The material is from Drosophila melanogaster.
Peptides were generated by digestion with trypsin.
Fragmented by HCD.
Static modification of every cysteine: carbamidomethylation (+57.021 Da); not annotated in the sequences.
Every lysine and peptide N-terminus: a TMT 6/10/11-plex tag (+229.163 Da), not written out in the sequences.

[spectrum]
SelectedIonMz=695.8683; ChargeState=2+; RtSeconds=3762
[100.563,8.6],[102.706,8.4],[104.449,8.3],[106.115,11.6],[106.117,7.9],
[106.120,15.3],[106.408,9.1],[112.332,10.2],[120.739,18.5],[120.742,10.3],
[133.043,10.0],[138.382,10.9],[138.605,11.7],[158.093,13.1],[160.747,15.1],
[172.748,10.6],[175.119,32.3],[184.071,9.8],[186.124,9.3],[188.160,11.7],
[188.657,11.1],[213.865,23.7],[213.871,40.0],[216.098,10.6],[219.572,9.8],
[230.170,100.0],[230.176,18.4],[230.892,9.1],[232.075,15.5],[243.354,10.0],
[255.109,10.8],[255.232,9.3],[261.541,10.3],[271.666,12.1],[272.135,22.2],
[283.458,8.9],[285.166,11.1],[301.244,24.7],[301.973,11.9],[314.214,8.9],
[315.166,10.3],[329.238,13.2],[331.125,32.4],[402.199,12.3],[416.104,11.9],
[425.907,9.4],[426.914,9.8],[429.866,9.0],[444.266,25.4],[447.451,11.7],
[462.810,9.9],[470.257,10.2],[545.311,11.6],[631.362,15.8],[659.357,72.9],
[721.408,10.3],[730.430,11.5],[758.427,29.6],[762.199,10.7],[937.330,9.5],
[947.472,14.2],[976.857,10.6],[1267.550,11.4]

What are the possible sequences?
VDTNVIACNR (almost certain)

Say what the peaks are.
133.043 [imm. C(cam)] | 158.093 [y1-NH3] | 175.119 [y1] | 230.170 [intact tag] | 272.135 [y2-NH3] | 301.244 [a1] | 315.166 [int(TNV)] | 329.238 [b1] | 331.125 [int(DTN)] | 444.266 [b2] | 545.311 [b3] | 631.362 [a4] | 659.357 [b4] | 730.430 [a5] | 758.427 [b5] | 947.472 [y8]

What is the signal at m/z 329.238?
That's b1 at m/z 329.238, in other words the first residue (V), charge 1+.

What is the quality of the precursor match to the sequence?
With a calculated m/z of 695.8691, the error comes to -1.2 ppm.

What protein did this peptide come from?
LD24646p (pch2, Q8SX76), residues 158 to 167.

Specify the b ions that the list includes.
b1, b2, b3, b4 and b5.